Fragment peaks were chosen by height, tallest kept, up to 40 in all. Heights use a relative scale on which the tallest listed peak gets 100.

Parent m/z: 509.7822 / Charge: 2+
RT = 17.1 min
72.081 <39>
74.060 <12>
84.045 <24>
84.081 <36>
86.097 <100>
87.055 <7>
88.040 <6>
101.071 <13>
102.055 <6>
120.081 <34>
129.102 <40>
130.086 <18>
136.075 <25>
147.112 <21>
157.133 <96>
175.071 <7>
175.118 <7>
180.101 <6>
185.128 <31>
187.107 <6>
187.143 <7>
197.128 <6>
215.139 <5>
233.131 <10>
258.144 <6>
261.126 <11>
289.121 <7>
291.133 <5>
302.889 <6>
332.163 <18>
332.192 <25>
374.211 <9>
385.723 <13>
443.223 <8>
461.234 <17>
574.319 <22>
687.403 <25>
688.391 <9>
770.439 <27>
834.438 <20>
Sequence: AIM[Oxidation]LLEGQK - 99%
PTMs: oxidation on M3
Elemental formula: C44H79N11O14S
Precursor error: -3.0 ppm
Bond coverage: 6 of 8
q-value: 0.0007
Protein: Epimerase family protein SDR39U1 (Sdr39u1, Q5M8N4)
Organism: Mus musculus
Stretches of unproven order: A1-I2, G7-Q8
Interpreted peaks:
72.081 <39> = none
74.060 <12> = none
84.045 <24> = imm E-H2O
84.081 <36> = imm K-NH3
86.097 <100> = imm L/I
87.055 <7> = none
88.040 <6> = none
101.071 <13> = imm Q
102.055 <6> = imm E
120.081 <34> = none
129.102 <40> = y1-H2O+
130.086 <18> = y1-NH3+
136.075 <25> = none
147.112 <21> = y1+
157.133 <96> = a2+
175.071 <7> = none
175.118 <7> = none
180.101 <6> = none
185.128 <31> = b2+
187.107 <6> = none
187.143 <7> = none
197.128 <6> = none
215.139 <5> = none
233.131 <10> = int(IM[Oxidation]-CO)
258.144 <6> = y2-NH3+
261.126 <11> = int(IM[Oxidation])
289.121 <7> = none
291.133 <5> = none
302.889 <6> = none
332.163 <18> = b3+
332.192 <25> = y3+
374.211 <9> = int(IM[Oxidation]L)
385.723 <13> = none
443.223 <8> = y4-H2O+
461.234 <17> = y4+
574.319 <22> = y5+
687.403 <25> = y6+
688.391 <9> = none
770.439 <27> = y7-CH4SO+
834.438 <20> = y7+

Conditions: Sample species: Mus musculus. Conditions of this sample: treatment: anti-MCCA antibody pull-down. Peptides were produced with trypsin as the protease. Acquired on Q Exactive with HCD.